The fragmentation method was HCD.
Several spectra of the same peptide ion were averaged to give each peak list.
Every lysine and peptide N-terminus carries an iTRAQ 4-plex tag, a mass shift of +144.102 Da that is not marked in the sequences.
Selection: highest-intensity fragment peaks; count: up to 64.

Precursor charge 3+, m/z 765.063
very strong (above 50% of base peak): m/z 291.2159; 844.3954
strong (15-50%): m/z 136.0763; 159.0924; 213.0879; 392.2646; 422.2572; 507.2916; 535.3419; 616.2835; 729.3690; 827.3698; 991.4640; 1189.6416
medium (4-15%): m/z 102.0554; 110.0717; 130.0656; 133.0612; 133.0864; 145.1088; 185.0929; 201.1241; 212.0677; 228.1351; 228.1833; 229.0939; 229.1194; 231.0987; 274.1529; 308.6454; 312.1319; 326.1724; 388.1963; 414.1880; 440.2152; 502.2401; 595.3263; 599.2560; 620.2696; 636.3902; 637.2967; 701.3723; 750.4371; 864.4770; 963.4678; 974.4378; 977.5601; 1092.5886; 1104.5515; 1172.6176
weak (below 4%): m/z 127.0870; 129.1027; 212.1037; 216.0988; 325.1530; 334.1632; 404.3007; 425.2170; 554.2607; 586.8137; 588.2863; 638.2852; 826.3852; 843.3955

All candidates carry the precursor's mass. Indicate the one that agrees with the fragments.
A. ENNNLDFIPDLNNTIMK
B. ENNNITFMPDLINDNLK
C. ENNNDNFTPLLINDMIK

A, that is, ENNNLDFIPDLNNTIMK. b and y ions with a match: 18 for A, 7 for B and 7 for C.

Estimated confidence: secure, 99%
Peak identities:
102.0554 → imm. E
145.1088 → intact tag
185.0929 → internal PD-CO
201.1241 → internal LD-CO
213.0879 → internal PD
216.0988 → internal NT
228.1351 → internal NL
229.0939 → internal NN
229.1194 → internal LD
274.1529 → b1
291.2159 → y1
326.1724 → internal IPD
388.1963 → b2
422.2572 → y2
440.2152 → internal PDLN
502.2401 → b3
535.3419 → y3
554.2607 → internal PDLNN
586.8137 → y9-NH3²⁺
588.2863 → a4
595.3263 → y9²⁺
599.2560 → b4-NH3
616.2835 → b4
636.3902 → y4
701.3723 → a5
729.3690 → b5
750.4371 → y5
826.3852 → b6-H2O
827.3698 → b6-NH3
844.3954 → b6
864.4770 → y6
963.4678 → a7
974.4378 → b7-NH3
977.5601 → y7
991.4640 → b7
1092.5886 → y8
1104.5515 → b8
1172.6176 → y9-NH3
1189.6416 → y9